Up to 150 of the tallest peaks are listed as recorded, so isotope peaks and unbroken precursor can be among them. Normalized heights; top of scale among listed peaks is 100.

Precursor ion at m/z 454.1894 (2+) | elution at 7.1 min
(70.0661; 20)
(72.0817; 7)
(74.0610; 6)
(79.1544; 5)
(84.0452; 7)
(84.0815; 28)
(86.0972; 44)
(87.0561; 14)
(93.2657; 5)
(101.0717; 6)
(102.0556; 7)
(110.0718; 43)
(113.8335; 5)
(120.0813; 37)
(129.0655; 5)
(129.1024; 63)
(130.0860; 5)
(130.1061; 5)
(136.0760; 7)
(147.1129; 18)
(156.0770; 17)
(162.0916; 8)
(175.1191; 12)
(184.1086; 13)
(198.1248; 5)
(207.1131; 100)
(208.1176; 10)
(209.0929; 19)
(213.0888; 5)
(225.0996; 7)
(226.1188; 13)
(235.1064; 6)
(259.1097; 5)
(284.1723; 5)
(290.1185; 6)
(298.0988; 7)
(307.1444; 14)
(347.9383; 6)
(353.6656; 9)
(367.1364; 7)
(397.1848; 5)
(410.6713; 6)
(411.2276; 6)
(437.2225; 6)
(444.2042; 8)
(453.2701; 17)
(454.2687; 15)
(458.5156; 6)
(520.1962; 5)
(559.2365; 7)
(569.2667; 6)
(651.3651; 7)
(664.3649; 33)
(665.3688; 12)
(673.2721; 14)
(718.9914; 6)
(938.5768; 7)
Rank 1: SFNDHC[Carbamidomethyl]K (confident, 99%)
Modified residues: carbamidomethylation on C6; Chemical formula: C37H54N12O13S; Theoretical neutral mass: 906.3654 Da; Precursor mass error: -1.3 ppm; Intensity explained: 50%; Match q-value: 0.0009; Neutral mass: 906.364 Da
Peak annotations:
imm(K-NH3): 84.0815
imm(N): 87.0561
imm(H): 110.0718
imm(F): 120.0813
y1-H2O: 129.1024
y1-NH3: 130.0860
y1-H2O M+1: 130.1061
y1: 147.1129
a2: 207.1131
a2 M+1: 208.1176
b2: 235.1064
y2-NH3: 290.1185
y2: 307.1444
NDH internal: 367.1364
y6^2: 410.6713
y3: 444.2042
y4: 559.2365
y5: 673.2721

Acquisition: Cleavage enzyme: trypsin. Fragmentation by HCD.